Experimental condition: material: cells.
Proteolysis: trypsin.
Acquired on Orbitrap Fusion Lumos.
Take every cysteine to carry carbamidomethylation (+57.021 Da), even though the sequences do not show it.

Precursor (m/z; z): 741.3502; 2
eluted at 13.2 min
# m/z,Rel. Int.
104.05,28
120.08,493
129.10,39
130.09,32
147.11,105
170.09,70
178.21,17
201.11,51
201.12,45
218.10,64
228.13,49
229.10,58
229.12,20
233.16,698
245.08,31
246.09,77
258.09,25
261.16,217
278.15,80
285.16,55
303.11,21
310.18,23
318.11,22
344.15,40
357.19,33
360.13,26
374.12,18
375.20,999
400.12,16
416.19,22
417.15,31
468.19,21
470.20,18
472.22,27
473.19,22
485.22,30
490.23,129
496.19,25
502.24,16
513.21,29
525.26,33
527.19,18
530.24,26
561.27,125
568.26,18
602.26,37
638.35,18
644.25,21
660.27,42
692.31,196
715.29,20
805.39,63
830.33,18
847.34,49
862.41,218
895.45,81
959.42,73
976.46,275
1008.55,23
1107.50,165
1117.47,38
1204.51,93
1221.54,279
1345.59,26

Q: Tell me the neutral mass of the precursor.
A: Evaluating 2 × (m/z − 1.00728) gives 1480.686 Da.

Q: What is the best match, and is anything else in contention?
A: FINMNGLMADPMK [very high, 99%]

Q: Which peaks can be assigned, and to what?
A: 104.05 = imm. M, 120.08 = imm. F, 129.10 = y1-H2O, 130.09 = y1-NH3, 147.11 = y1, 218.10 = internal NM-CO, 228.13 = internal IN, 233.16 = a2, 246.09 = internal NM, 261.16 = b2, 278.15 = y2, 285.16 = internal NGL, 303.11 = internal MNG, 318.11 = internal MAD, 357.19 = b3-H2O, 360.13 = internal NMN, 375.20 = b3, 416.19 = internal MNGL, 417.15 = internal NMNG, 472.22 = y4-H2O, 490.23 = y4, 561.27 = y5, 660.27 = b6-NH3, 692.31 = y6, 805.39 = y7, 862.41 = y8, 976.46 = y9, 1107.50 = b10, 1204.51 = y11-NH3, 1221.54 = y11

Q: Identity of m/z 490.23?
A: The peak at m/z 490.23 belongs to y4, i.e. the last 4 residues (DPMK), charge 1+.

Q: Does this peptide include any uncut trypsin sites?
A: No site was missed.